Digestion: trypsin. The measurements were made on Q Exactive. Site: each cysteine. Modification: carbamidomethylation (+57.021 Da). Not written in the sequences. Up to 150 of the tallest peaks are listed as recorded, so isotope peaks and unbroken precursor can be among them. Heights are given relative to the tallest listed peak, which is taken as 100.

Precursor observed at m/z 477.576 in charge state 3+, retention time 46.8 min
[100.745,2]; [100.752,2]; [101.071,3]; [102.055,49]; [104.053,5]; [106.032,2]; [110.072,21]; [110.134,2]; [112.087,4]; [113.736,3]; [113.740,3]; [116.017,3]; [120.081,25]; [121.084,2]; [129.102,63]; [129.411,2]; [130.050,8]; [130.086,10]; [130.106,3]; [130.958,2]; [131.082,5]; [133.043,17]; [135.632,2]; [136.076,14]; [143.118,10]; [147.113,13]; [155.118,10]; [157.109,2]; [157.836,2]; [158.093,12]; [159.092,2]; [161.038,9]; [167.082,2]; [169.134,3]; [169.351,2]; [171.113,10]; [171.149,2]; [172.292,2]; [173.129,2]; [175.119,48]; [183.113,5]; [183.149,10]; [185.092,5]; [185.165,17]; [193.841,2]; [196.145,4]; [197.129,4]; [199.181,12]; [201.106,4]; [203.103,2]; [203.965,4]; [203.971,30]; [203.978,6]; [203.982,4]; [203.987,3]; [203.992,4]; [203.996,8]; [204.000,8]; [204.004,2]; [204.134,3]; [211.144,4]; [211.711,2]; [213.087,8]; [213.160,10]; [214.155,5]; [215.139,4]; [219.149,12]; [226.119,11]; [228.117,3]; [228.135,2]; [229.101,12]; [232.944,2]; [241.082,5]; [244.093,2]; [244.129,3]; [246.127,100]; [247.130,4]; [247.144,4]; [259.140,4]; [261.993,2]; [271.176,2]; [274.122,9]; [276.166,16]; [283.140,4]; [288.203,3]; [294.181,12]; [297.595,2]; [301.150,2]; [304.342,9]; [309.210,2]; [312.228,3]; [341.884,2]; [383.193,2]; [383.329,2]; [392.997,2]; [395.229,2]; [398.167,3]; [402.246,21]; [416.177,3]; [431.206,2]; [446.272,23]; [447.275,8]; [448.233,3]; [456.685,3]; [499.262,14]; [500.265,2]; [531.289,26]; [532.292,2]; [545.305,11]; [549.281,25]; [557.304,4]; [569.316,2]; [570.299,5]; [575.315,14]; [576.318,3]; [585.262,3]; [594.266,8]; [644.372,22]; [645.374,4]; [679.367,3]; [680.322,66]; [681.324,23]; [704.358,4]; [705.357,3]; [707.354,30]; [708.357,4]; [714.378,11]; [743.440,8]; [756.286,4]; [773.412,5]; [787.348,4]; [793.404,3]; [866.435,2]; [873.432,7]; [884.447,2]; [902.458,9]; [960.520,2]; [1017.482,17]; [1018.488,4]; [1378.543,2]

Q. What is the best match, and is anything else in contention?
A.
  IGDKDEELENLR, probability 99%

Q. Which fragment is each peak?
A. 175.119 = y1, 288.203 = y2, 402.246 = y3, 531.289 = y4, 644.372 = y5, 773.412 = y6, 902.458 = y7, 1017.482 = y8, 171.113 = b2, 787.348 = b7, 157.109 = y1-H2O, 158.093 = y1-NH3, 271.176 = y2-NH3, 884.447 = y7-H2O, 143.118 = a2, 102.055 = immonium E, 112.087 = immonium R-NH3, 532.292 = y4 M+1, 645.374 = y5 M+1, 1018.488 = y8 M+1

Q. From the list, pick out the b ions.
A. b2 and b7.

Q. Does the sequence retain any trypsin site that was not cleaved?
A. The count is 1, after K4.